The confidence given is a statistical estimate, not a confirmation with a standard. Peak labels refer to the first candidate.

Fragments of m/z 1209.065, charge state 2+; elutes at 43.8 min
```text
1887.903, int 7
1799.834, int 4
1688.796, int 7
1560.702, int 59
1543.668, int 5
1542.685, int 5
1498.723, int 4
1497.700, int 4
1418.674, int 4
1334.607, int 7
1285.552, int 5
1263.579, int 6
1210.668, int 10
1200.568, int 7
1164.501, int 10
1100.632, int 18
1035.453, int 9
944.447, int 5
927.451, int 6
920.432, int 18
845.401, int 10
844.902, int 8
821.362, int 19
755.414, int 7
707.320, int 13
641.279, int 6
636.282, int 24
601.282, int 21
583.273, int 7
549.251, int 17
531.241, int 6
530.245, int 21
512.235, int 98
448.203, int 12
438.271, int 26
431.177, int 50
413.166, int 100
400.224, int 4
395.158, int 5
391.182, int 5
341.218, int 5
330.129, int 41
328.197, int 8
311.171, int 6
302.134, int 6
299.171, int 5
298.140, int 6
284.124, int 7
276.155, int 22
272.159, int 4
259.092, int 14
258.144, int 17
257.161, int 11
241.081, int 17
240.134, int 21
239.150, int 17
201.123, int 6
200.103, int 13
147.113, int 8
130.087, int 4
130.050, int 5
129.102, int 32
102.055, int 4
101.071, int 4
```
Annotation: y1 at 147.113, y2 at 276.155, y3 at 391.182, y4 at 448.203, y5 at 549.251, y6 at 636.282, y7 at 707.320, y8 at 821.362, y9 at 920.432, y10 at 1035.453, y11 at 1164.501, y12 at 1263.579, y13 at 1334.607, y15 at 1560.702, y16 at 1688.796, y16++ at 844.902, y18 at 1887.903, y18++ at 944.447, b1 at 130.050, b2 at 259.092, b3 at 330.129, b4 at 431.177, b5 at 530.245, b6 at 601.282, b14 at 1497.700, y1-H2O at 129.102, y1-NH3 at 130.087, y2-H2O at 258.144, y5-H2O at 531.241, y15-H2O at 1542.685, y15-NH3 at 1543.668, y17-NH3 at 1799.834, b2-H2O at 241.081, b4-H2O at 413.166, b5-H2O at 512.235, b6-H2O at 583.273, a1 at 102.055, a3 at 302.134, internal AQ at 200.103, internal TV at 201.123, internal QK at 257.161, internal ATV at 272.159, internal PEA at 298.140, internal VAQ at 299.171, internal AQK at 328.197, internal PEAVED at 641.279, immonium Q at 101.071, y16++ 13C at 845.401
Peptide: (ac)-SEATVAQKPEAVEDVNASTGDEK (confident, 99%)
PTMs: acetylation on the N-terminus
Elemental formula: C99H161N27O43
Calculated monoisotopic mass: 2416.1242 Da
Cleavages seen: 21 of 22
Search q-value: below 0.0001
Protein: LD45254p (anon-WO0118547.398, Q9V9U3)
Protein's organism: Drosophila melanogaster
Stretches of unproven order: P9-E10

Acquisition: Derived from Drosophila melanogaster. Digestion: trypsin. Acquisition details: instrument Q Exactive, fragmentation HCD.